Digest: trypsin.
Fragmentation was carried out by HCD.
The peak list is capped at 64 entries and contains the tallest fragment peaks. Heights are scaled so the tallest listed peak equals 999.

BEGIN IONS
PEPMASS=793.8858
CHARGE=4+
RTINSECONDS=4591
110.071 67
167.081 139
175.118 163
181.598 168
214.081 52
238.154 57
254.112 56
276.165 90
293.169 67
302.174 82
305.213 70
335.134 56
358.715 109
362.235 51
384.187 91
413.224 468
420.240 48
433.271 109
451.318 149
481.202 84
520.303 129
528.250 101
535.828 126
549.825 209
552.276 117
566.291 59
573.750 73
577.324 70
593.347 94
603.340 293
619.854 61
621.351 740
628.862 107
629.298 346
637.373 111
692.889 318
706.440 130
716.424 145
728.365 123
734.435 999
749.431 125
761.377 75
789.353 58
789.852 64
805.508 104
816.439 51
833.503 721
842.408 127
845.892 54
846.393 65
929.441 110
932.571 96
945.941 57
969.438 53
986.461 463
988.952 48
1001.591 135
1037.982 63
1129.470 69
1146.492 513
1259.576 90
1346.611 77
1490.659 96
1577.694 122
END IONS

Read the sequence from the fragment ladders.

The precursor has m/z 793.8858 and charge 4+, which gives a neutral mass of 3171.514 Da.

y series, read from the C-terminus, starting from water plus a proton (19.018):
y1 175.118: +156.100 = R
y2 276.165: +101.047 = T
y3 413.224: +137.059 = H
y4 528.250: +115.026 = D
y5 629.298: +101.048 = T
y6 728.365: +99.067 = V
y7 842.408: +114.043 = N
y8 929.441: +87.033 = S
y9 986.461: +57.020 = G
y10 1146.492: +160.031 = C(+57.02)
y11 1259.576: +113.084 = L/I
y12 1346.611: +87.035 = S
y14 1490.659: +144.048 = tentatively G + S, order unknown
y15 1577.694: +87.035 = S
Delta mass, final y ion to intact peptide (MH+): 1594.83 = a gap, left open

b series, N-terminal residue first, counted from a proton (1.007):
b1 362.235: +361.228 = G with the terminal +304.21
b2 433.271: +71.036 = A
b3 520.303: +87.032 = S
b4 621.351: +101.048 = T
b5 734.435: +113.084 = L/I
b6 833.503: +99.068 = V
b7 932.571: +99.068 = V

Joining the ladders at b 932.571 and y 1577.694: 663.26 = a gap, left open

Result: (tmtpro)-GASTLVV(663.26 Da)S(144.048 Da)SLC(cam)GSNVTDHTR, incomplete where a mass is shown. Read L as L or I.

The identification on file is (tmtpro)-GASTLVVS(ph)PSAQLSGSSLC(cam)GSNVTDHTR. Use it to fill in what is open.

The gap of 663.26 is S(ph)PSAQL, calculated 663.263.
The gap of 144.048 is GS, calculated 144.053.
The peptide's calculated mass is 3171.519 Da.

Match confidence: near certain, 99%
Peak assignments: 110.071 is imm(H), 175.118 is y1, 276.165 is y2, 305.213 is intact tag, 362.235 is b1, 384.187 is int. PSAQ, 413.224 is y3, 433.271 is b2, 520.303 is b3, 528.250 is y4, 573.750 is y10++, 603.340 is b4-H2O, 621.351 is b4, 629.298 is y5, 706.440 is a5, 716.424 is b5-H2O, 728.365 is y6, 734.435 is b5, 789.353 is y15++, 789.852 is y15++ iso1, 805.508 is a6, 833.503 is b6, 842.408 is y7, 845.892 is y16++, 846.393 is y16++ iso1, 929.441 is y8, 932.571 is b7, 969.438 is y9-NH3, 986.461 is y9, 988.952 is y19++, 1001.591 is b8-H3PO4, 1129.470 is y10-NH3, 1146.492 is y10, 1259.576 is y11, 1346.611 is y12, 1490.659 is y14, 1577.694 is y15